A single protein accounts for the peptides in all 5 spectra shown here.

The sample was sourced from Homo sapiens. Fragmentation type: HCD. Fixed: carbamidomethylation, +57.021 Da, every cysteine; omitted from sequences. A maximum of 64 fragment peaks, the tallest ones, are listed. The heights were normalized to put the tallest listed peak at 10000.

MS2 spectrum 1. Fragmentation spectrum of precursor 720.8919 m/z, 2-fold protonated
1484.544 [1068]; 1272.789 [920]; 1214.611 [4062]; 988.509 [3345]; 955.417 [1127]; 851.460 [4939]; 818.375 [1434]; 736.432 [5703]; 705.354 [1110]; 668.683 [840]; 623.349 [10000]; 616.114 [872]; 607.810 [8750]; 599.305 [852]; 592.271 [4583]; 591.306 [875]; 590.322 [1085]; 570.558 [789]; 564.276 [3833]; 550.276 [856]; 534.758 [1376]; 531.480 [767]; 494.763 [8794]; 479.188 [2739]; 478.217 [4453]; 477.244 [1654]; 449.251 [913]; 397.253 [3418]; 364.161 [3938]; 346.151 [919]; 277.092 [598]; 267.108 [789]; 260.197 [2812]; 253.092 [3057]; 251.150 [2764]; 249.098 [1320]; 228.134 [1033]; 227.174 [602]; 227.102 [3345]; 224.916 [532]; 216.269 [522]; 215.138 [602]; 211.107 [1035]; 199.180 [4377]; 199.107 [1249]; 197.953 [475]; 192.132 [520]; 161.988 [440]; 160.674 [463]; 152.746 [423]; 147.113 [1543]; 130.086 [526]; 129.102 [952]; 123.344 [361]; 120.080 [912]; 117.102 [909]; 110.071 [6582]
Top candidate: LLPEHDLPEHLK (99%)
Peak annotations: 623.349 [y5+], 494.763 [y8++], 607.810 [y10++], 110.071 [H immonium], 736.432 [y6+], 851.460 [y7+], 592.271 [int PEHDL], 199.180 [a2+], 1214.611 [y10+], 364.161 [int PEH], 397.253 [y3+], 227.102 [int PE], 988.509 [y8+], 253.092 [int HD], 260.197 [y2+], 251.150 [int HL], 479.188 [int PEHD], 477.244 [int LPEH], 147.113 [y1+], 249.098 [int EH-H2O], 199.107 [int PE-CO], 705.354 [b6+], 590.322 [b5+], 129.102 [y1-H2O+], 346.151 [int PEH-H2O], 591.306 [b10++], 550.276 [y9-H2O++], 267.108 [int EH], 227.174 [b2+], 130.086 [y1-NH3+]

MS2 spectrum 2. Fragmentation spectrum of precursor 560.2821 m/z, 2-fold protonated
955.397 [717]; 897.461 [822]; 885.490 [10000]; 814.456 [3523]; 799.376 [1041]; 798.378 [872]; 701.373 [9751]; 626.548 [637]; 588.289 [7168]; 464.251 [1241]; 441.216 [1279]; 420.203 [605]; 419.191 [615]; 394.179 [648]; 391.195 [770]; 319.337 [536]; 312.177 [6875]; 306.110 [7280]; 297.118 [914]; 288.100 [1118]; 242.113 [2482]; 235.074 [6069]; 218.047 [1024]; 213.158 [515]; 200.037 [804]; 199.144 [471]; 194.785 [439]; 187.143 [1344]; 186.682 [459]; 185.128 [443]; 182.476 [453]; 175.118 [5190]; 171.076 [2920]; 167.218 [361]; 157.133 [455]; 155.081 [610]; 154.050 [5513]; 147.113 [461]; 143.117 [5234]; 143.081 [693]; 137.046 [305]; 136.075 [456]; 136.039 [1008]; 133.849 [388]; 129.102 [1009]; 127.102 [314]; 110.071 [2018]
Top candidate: SM[Oxidation]ALLFEHR (99%)
Peak annotations: 885.490 [y7+], 701.373 [y5+], 306.110 [b3+], 588.289 [y4+], 312.177 [y2+], 235.074 [b2+], 175.118 [y1+], 814.456 [y6+], 171.076 [b2-CH4SO+], 242.113 [b3-CH4SO+], 110.071 [H immonium], 441.216 [y3+], 288.100 [b3-H2O+], 419.191 [b4+], 157.133 [int AL-CO], 185.128 [int AL]

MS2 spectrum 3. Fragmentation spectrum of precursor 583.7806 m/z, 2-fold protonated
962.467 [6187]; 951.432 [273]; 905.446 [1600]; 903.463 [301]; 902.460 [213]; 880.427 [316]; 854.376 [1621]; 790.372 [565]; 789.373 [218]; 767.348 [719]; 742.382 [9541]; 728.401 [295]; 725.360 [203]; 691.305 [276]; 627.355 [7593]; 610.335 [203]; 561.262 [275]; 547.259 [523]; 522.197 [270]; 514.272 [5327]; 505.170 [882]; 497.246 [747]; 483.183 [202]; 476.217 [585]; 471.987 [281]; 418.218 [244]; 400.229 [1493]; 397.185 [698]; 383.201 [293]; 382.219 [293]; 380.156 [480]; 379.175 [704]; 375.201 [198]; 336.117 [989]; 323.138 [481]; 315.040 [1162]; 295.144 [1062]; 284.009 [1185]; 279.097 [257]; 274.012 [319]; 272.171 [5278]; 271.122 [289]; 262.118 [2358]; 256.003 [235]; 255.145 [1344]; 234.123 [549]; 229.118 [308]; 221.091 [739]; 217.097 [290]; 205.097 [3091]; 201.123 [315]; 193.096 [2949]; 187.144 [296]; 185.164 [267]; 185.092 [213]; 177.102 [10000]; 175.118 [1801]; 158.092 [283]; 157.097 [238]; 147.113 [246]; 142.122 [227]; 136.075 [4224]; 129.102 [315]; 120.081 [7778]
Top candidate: GFGYDLNQPR (99%)
Peak annotations: 177.102 [a2+], 742.382 [y6+], 120.081 [F immonium], 627.355 [y5+], 962.467 [y8+], 514.272 [y4+], 272.171 [y2+], 136.075 [Y immonium], 205.097 [b2+], 193.096 [int GY-CO], 262.118 [b3+], 175.118 [y1+], 905.446 [y7+], 400.229 [y3+], 255.145 [y2-NH3+], 336.117 [int GYD], 497.246 [y4-NH3+], 221.091 [int GY], 234.123 [a3+], 201.123 [int DL-CO], 229.118 [int DL], 382.219 [y3-H2O+], 383.201 [y3-NH3+], 158.092 [y1-NH3+], 522.197 [b5-H2O+], 279.097 [int YD], 610.335 [y5-NH3+], 725.360 [y6-NH3+], 483.183 [int FGYD]

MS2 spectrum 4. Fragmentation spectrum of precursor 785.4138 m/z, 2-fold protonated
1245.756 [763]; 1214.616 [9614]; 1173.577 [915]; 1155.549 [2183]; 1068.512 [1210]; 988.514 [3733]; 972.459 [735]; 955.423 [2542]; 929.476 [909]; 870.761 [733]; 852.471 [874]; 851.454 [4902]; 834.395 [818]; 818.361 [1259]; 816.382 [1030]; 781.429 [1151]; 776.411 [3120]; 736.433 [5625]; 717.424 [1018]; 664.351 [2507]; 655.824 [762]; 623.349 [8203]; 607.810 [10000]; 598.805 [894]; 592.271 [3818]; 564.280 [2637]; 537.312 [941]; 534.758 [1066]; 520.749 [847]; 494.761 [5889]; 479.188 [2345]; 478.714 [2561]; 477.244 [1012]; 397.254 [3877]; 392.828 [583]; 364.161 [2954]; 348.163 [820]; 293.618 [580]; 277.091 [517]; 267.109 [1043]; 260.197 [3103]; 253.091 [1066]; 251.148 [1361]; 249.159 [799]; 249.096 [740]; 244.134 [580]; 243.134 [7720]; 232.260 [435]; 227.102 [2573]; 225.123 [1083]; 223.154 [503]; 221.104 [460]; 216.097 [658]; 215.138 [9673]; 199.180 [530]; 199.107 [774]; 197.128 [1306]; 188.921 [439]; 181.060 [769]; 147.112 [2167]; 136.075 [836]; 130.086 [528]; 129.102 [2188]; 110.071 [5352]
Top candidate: ELLPEHDLPEHLK (99%)
Peak annotations: 607.810 [y10++], 215.138 [a2+], 1214.616 [y10+], 623.349 [y5+], 243.134 [b2+], 494.761 [y8++], 736.433 [y6+], 110.071 [H immonium], 851.454 [y7+], 397.254 [y3+], 592.271 [int PEHDL], 988.514 [y8+], 776.411 [prec-H2O++], 260.197 [y2+], 364.161 [int PEH], 227.102 [int PE], 664.351 [y11++], 479.188 [int PEHD], 129.102 [y1-H2O+], 147.112 [y1+], 251.148 [int HL], 225.123 [b2-H2O+], 253.091 [int HD], 267.109 [int EH], 816.382 [b7-H2O+], 477.244 [int LPEH], 1173.577 [b10+], 929.476 [b8-H2O+], 598.805 [y10-H2O++], 834.395 [b7+], 199.107 [int PE-CO], 655.824 [b11++], 249.096 [int EH-H2O], 130.086 [y1-NH3+], 223.154 [int HL-CO]

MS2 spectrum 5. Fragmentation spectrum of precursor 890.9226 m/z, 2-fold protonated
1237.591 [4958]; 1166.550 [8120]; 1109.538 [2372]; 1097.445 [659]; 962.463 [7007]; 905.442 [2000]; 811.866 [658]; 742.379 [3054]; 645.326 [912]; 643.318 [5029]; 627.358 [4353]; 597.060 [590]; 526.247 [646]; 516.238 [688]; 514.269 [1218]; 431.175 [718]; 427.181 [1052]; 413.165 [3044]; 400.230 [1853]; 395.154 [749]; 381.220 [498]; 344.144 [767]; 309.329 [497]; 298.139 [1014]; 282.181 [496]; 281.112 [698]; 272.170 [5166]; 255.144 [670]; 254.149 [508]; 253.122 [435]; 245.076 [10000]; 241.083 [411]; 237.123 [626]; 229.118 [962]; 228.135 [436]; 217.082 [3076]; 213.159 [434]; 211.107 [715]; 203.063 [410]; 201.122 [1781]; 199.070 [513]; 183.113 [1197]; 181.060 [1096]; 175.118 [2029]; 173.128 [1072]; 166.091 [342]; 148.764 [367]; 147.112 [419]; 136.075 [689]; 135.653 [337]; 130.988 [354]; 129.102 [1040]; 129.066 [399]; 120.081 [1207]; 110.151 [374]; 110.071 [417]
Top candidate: DEVSLAGFGYDLNQPR (99%)
Peak annotations: 245.076 [b2+], 1166.550 [y10+], 962.463 [y8+], 272.170 [y2+], 1237.591 [y11+], 627.358 [y5+], 217.082 [a2+], 742.379 [y6+], 413.165 [b4-H2O+], 1109.538 [y9+], 175.118 [y1+], 905.442 [y7+], 400.230 [y3+], 201.122 [int SL], 514.269 [y4+], 120.081 [F immonium], 183.113 [int SL-H2O], 173.128 [int SL-CO], 229.118 [int EV], 344.144 [b3+], 431.175 [b4+], 211.107 [int EV-H2O], 136.075 [Y immonium], 255.144 [y2-NH3+], 526.247 [b5-H2O+], 228.135 [int LN], 129.066 [int AG]

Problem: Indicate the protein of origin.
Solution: Lactosylceramide alpha-2,3-sialyltransferase (ST3GAL5, Q9UNP4).

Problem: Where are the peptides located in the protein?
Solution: SMALLFEHR (128-136), ELLPEHDLPEHLK (176-188), LLPEHDLPEHLK (177-188), DEVSLAGFGYDLNQPR (354-369), GFGYDLNQPR (360-369).

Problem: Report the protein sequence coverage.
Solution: The peptides include 38 of the 418 residues of the protein (9%).